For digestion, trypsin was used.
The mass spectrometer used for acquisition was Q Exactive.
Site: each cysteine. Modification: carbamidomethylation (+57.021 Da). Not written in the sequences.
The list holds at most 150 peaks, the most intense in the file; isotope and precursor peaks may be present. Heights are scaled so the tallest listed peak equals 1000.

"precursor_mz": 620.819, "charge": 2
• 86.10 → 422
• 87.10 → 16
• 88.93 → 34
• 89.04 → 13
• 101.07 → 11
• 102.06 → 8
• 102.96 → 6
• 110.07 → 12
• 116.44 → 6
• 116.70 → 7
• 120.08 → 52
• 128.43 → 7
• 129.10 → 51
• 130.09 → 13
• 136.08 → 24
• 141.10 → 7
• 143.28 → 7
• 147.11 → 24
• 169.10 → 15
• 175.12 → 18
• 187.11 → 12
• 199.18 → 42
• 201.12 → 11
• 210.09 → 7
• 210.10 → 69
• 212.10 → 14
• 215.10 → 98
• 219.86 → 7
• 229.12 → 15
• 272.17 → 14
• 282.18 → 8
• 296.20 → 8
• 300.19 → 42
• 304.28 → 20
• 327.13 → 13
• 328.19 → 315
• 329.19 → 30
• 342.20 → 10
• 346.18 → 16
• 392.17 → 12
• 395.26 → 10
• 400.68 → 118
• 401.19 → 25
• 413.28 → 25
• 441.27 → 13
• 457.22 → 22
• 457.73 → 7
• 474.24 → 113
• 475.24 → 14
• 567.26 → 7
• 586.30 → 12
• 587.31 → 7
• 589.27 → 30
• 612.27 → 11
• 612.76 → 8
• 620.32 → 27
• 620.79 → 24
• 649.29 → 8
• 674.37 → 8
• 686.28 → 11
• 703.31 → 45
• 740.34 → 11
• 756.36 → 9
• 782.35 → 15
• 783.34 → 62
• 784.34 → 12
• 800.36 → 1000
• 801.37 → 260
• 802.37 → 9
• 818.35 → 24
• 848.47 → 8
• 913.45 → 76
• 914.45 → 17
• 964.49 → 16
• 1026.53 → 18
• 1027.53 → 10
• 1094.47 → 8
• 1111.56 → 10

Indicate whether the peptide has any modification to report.
No, nothing to report.

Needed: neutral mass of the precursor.
Computed: 1239.623 Da. Method: (m/z − 1.00728) × 2.

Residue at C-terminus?
Residue: arginine (R).

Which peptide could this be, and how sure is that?
VDIIPNDQGNR
P(correct): 99%

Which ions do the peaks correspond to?
86.10 = imm. L/I, 87.10 = imm. L/I iso1, 101.07 = imm. Q, 175.12 = y1, 187.11 = a2, 201.12 = int. DI-28, 212.10 = int. PN, 215.10 = b2, 229.12 = int. DI, 300.19 = a3, 327.13 = int. PND, 328.19 = b3, 329.19 = b3 iso1, 342.20 = int. DII, 346.18 = y3, 392.17 = y7-17^2, 400.68 = y7^2, 401.19 = y7^2 iso1, 413.28 = a4, 441.27 = b4, 474.24 = y4, 475.24 = y4 iso1, 589.27 = y5, 686.28 = y6-17, 703.31 = y6, 782.35 = y7-18, 783.34 = y7-17, 784.34 = y7-17 iso1, 800.36 = y7, 801.37 = y7 iso1, 802.37 = y7 iso2, 913.45 = y8, 914.45 = y8 iso1, 1026.53 = y9

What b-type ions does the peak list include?
b2, b3 and b4.